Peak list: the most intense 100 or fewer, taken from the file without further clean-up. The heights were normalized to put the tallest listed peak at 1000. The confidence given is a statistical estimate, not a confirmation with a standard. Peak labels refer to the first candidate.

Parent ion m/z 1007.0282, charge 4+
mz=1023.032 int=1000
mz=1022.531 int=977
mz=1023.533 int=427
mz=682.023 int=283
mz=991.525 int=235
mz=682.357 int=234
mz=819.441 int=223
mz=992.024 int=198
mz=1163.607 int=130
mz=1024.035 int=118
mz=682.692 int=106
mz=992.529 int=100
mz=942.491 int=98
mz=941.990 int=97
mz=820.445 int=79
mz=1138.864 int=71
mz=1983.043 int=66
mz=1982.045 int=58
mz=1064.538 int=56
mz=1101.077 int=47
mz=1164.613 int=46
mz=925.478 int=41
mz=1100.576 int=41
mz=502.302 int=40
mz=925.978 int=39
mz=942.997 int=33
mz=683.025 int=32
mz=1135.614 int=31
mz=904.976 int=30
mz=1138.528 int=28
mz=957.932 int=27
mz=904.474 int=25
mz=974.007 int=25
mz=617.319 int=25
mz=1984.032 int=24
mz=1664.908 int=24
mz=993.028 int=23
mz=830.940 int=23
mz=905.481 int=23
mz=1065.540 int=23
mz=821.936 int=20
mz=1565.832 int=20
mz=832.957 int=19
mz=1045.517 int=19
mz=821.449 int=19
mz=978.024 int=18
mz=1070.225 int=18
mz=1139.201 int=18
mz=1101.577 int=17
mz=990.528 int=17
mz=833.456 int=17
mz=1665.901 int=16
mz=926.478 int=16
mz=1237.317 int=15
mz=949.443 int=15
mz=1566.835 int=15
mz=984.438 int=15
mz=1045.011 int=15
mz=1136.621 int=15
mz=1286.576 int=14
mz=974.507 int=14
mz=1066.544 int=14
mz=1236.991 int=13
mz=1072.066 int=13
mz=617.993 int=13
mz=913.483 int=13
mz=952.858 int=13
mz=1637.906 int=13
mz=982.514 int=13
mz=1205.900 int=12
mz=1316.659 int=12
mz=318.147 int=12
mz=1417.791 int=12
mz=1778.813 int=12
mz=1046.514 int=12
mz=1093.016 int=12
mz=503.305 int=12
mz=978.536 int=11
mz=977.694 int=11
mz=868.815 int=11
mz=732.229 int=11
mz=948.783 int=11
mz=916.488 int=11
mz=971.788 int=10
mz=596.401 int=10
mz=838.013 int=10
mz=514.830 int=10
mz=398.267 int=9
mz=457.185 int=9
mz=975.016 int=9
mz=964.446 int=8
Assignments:
318.147	b(3)
502.302	internal PPPPI
503.305	internal PPPPI M+1
617.319	y(16)+++
682.023	y(18)+++
682.357	y(18)+++ M+1
682.692	y(18)+++ M+2
683.025	y(18)+++ M+3
819.441	b(8)
820.445	b(8) M+1
821.449	b(8) M+2
916.488	b(9)
925.478	y(16)++
925.978	y(16)++ M+1
926.478	y(16)++ M+2
974.007	y(17)++
974.507	y(17)++ M+1
975.016	y(17)++ M+2
990.528	y(18)-CH4SO++
1022.531	y(18)++
1023.032	y(18)++ M+1
1023.533	y(18)++ M+2
1024.035	y(18)++ M+3
1072.066	y(19)++
1100.576	y(20)++
1101.077	y(20)++ M+1
1101.577	y(20)++ M+2
1417.791	b(14)
1982.045	b(20)
1983.043	b(20) M+1
1984.032	b(20) M+2
Sequence: M(ox)GLPPPPIPPPPPLSSSFGVPPPPPGIHYQHLM(ox)PPPPR
Confidence: uncertain, 60%
Close rivals: another sequence or form - uncertain, 40%
Observed mass: 4024.084 Da

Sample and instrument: Biological source: Mus musculus. Sample conditions: strain: mouse embryonic stem cells; material: nuclear extract; treatment: DSSO cross-linking; extract: anti-ARID1A immunoprecipitation, high-pH reversed-phase fractionated. Peptides were generated by digestion with trypsin. Acquisition details: instrument Orbitrap Fusion Lumos, fragmentation CID.